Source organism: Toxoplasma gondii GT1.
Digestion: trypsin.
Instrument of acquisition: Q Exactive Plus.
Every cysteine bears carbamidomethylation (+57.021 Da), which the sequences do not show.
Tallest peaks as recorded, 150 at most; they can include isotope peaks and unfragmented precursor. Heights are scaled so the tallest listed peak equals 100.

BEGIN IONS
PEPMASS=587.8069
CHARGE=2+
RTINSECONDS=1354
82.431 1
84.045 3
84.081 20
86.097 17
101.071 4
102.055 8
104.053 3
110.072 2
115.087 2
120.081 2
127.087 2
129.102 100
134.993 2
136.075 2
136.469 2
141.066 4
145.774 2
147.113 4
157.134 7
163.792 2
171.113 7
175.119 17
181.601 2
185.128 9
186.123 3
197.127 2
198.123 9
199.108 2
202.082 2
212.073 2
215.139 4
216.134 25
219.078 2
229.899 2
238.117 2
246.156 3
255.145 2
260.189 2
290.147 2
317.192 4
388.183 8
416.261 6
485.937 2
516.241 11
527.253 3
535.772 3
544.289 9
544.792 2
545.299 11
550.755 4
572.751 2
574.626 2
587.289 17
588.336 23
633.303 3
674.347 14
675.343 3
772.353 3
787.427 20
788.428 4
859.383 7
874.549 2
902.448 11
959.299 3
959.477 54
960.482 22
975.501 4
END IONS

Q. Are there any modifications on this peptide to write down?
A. No modification to report.

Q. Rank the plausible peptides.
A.
- SKGDLEEVAAR: 0.99

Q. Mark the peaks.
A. 84.045 is E-H2O immonium; 84.081 is K-NH3 immonium; 86.097 is L/I immonium; 102.055 is E immonium; 171.113 is internal VA; 175.119 is y1; 186.123 is internal KG; 198.123 is b2-H2O; 199.108 is b2-NH3; 216.134 is b2; 246.156 is y2; 255.145 is b3-H2O; 317.192 is y3; 388.183 is b4; 416.261 is y4; 535.772 is y10-NH3(2+); 544.289 is y10(2+); 544.792 is y10(2+) isotope; 545.299 is y5; 674.347 is y6; 787.427 is y7; 788.428 is y7 isotope; 902.448 is y8; 959.477 is y9; 960.482 is y9 isotope